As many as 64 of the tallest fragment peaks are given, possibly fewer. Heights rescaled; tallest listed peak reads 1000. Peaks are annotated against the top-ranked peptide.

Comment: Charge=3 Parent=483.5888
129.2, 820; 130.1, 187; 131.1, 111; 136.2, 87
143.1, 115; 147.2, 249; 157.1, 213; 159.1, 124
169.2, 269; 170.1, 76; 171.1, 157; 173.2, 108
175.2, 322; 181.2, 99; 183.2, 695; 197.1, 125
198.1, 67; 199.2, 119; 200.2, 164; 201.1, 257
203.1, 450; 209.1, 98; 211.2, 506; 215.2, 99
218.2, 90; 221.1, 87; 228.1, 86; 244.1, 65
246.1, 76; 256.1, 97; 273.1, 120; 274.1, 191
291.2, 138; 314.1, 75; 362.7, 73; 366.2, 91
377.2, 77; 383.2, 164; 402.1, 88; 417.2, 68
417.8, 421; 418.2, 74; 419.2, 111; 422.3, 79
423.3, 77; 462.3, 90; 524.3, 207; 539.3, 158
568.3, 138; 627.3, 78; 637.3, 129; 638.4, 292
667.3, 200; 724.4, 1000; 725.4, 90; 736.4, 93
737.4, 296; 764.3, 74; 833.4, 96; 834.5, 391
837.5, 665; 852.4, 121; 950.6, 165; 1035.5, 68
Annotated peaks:
y(1): 175.2
y(3): 383.2
y(5): 539.3
y(7): 667.3
y(8): 724.4
y(8)^2+: 362.7
y(9): 837.5
y(9)^2+: 419.2
y(10): 950.6
y(11)^2+: 524.3
b(2): 203.1
b(3): 274.1
y(1)-H2O: 157.1
y(2)-H2O: 228.1
y(3)-NH3: 366.2
b(3)-H2O: 256.1
b(8)-H2O: 764.3
Likeliest peptide: SDAQPLLGGAGVHAR
Assignment confidence: high, 99%
Other candidates: none
Modifications: none; Precursor error: -5.9 ppm; Intensity explained: 35%; Bond coverage: 10 of 14; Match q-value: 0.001; From protein: Inositol 1,4,5-trisphosphate receptor (AB1Y20_010572, A0AB34IS99); Protein positions: 982-996; Residues the ladder does not order: S1-D2, G9-A10, G11-V12, H13-A14

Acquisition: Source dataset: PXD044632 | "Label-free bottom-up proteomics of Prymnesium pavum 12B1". In terms of species, the sample is from Prymnesium parvum. Experimental condition: strain: 12B1; material: lyophilized cell pellet; extract: tryptic peptides (urea/SDS lysate). Proteolysis: trypsin. Instrument used: Orbitrap Fusion. Fragmentation used: HCD. Fragment m/z values are accurate only to about 0.5.